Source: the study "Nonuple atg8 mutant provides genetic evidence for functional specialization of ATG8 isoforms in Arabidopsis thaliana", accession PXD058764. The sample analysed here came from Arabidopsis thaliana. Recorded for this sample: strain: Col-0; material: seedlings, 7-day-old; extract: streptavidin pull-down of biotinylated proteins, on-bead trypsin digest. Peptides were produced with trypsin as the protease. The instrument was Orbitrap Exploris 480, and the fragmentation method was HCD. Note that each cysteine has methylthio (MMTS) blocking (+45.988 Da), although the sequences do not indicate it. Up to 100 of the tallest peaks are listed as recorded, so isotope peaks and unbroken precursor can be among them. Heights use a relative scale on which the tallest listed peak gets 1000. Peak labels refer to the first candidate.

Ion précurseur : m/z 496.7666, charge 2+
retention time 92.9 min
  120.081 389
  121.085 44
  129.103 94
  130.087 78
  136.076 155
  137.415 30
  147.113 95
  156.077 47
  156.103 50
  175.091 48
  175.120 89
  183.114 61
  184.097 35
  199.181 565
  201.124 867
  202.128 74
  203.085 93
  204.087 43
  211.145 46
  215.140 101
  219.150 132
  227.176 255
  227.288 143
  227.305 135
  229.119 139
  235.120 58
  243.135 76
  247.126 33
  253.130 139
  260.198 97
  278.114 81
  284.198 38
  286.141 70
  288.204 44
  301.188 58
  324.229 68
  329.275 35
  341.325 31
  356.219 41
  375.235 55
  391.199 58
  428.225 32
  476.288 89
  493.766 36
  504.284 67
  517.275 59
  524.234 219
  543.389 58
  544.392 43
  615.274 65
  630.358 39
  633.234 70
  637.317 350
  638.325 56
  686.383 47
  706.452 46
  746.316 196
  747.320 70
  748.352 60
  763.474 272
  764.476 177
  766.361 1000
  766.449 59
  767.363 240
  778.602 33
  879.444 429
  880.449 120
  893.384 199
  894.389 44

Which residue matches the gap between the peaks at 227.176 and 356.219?
The peaks are 129.043 apart, matching glutamate (E) with residue mass 129.043.

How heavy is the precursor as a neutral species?
A neutral mass of 991.519 Da follows from (m/z − 1.00728) × 2.

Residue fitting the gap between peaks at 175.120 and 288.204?
Observed difference: 113.084. Matching residue: leucine or isoleucine (L/I). Residue mass: 113.084.

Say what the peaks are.
766.361 -> y6 | 199.181 -> a2 | 879.444 -> y7 | 637.317 -> y5 | 227.176 -> b2 | 767.363 -> y6 13C | 524.234 -> y4 | 880.449 -> y7 13C | 175.120 -> y1 | 748.352 -> y6-H2O | 638.325 -> y5 13C | 375.235 -> y3 | 288.204 -> y2 | 356.219 -> b3

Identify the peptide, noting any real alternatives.
ILELCSLR
Conf.: 0.99

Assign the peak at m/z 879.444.
m/z 879.444 is assigned as y7, that is, the last 7 residues (LELCSLR), charge 1+.

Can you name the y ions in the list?
y1, y2, y3, y4, y5, y6 and y7.

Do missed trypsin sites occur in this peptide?
Zero missed sites.

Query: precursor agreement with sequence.
That is an error of -0.8 ppm, since the calculated m/z is 496.7670.